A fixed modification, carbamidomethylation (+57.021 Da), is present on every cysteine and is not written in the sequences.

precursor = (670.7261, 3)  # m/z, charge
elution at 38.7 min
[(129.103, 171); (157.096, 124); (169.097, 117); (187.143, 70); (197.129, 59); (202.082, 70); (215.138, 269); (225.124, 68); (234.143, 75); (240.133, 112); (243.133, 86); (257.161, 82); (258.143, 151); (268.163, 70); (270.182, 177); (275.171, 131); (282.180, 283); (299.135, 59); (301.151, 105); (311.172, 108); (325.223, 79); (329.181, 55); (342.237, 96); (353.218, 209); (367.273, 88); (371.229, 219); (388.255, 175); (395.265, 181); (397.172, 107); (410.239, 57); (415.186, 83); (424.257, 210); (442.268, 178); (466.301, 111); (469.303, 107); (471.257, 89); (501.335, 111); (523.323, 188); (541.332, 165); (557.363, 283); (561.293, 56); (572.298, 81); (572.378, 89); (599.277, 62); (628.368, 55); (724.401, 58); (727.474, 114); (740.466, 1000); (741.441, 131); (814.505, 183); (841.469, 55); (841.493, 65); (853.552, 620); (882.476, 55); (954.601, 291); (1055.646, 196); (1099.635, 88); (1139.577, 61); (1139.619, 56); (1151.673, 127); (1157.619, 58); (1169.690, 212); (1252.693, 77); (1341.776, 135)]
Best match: GVLTAVSNVNTTIAPALIQK
ID confidence: 99%
Formula: C89H156N24O28 | Theoretical neutral mass: 2009.1521 Da | Precursor error: +2.2 ppm | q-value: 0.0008 | Taxon: Schistosoma haematobium | Precursor neutral mass: 2009.156 Da
Fragment assignments: 275.171 [y(2) +QK]; 388.255 [y(3) +I]; 501.335 [y(4) +L]; 572.378 [y(5) +A]; 740.466 [y(7) +AP]; 853.552 [y(8) +I]; 954.601 [y(9) +T]; 1055.646 [y(10) +T]; 1169.690 [y(11) +N]; 157.096 [b(2) +GV]; 270.182 [b(3) +L]; 371.229 [b(4) +T]; 442.268 [b(5) +A]; 541.332 [b(6) +V]; 628.368 [b(7) +S]; 841.469 [b(9) +NV]; 1157.619 [b(12) +NTT]; 257.161 [y(2)-H2O]; 258.143 [y(2)-NH3]; 1151.673 [y(11)-H2O]; 353.218 [b(4)-H2O]; 424.257 [b(5)-H2O]; 523.323 [b(6)-H2O]; 724.401 [b(8)-H2O]; 1139.619 [b(12)-H2O]; 1252.693 [b(13)-H2O]; 129.103 [a(2)]; 169.097 [int(AP)]; 187.143 [int(LT-CO)]; 197.129 [int(LT-H2O)]; 202.082 [int(SN)]; 215.138 [int(LT)]; 240.133 [int(APA)]; 282.180 [int(IAP)]; 301.151 [int(VSN)]; 395.265 [int(PALI)]

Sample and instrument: Sample from Schistosoma haematobium. Experimental condition: strain: Egyptian strain. Protease for the digest: trypsin. Note that the instrument was TripleTOF 5600.